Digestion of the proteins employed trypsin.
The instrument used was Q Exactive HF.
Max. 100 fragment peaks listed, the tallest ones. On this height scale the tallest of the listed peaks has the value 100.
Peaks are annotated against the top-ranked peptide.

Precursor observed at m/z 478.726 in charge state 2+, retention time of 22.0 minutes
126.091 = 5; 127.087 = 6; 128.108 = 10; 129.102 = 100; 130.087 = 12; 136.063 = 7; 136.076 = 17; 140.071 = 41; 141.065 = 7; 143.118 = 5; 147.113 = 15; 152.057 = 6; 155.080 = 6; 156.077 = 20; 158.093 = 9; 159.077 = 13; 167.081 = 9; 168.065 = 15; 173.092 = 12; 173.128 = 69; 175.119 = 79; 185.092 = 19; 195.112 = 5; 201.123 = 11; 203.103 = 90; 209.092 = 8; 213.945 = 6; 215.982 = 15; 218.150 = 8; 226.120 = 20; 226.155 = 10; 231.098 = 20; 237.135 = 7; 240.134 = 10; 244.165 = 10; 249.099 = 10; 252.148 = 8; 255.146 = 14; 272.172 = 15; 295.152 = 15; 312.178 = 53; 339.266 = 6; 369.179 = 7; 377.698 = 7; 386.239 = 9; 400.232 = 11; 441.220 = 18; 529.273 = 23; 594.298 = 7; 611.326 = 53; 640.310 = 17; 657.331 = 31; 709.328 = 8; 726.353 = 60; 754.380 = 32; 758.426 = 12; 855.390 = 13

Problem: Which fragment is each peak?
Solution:
175.119,y1
312.178,y2
441.220,y3
611.326,y5
726.353,y6
855.390,y7
231.098,b2
158.093,y1-NH3
295.152,y2-NH3
594.298,y5-NH3
709.328,y6-NH3
203.103,a2

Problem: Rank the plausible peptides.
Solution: TEDGLEHR [firm]

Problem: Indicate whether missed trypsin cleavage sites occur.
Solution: No missed sites.

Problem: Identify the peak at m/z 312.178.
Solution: The signal at m/z 312.178 is annotated y2: the last 2 residues (HR), charge 1+.